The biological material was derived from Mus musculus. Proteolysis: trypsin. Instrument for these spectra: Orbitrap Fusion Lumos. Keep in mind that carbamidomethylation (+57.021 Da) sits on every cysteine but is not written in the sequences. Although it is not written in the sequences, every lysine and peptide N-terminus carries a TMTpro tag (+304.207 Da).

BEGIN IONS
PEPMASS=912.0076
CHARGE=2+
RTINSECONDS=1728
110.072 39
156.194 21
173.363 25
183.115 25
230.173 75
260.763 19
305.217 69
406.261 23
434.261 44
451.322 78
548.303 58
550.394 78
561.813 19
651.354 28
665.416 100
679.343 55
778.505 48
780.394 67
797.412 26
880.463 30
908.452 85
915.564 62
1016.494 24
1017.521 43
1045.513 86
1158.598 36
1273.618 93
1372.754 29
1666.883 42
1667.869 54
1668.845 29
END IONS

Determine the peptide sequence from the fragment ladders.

Given a precursor m/z of 912.0076 and a charge of 2+, the neutral mass equals 1822.001 Da.

Beginning at water plus a proton (19.018), read the y ions from the C-terminus:
y1 451.322: +432.304 = K(+304.21)
y2 550.394: +99.072 = V
y3 665.416: +115.022 = D
y4 778.505: +113.089 = L/I
y5 915.564: +137.059 = H
MH+ exceeds the last y ion by 907.44, corresponding to an unresolved gap

Reading the b ions from the N-terminus, with a proton (1.007) as the start:
b1 434.261: +433.254 = E with the terminal +304.21
b2 548.303: +114.042 = N
b3 679.343: +131.040 = M
b4 780.394: +101.051 = T
b5 908.452: +128.058 = Q
b6 1045.513: +137.061 = H
b7 1158.598: +113.085 = L/I
b8 1273.618: +115.020 = D
From the last b ion to the whole peptide (MH+ - H2O): 531.38 = a gap that could be K(+304.21) + V

matched_peptide = ENMTQHLDVK; calculated_mass = 1821.990 Da. These steps cannot tell L from I.

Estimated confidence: near certain, 99%
Fragment assignments: 110.072 immonium H; 305.217 cleaved tag; 406.261 a1; 434.261 b1; 451.322 y1; 548.303 b2; 550.394 y2; 651.354 a3; 665.416 y3; 679.343 b3; 778.505 y4; 780.394 b4; 880.463 a5; 908.452 b5; 915.564 y5; 1017.521 a6; 1045.513 b6; 1158.598 b7; 1273.618 b8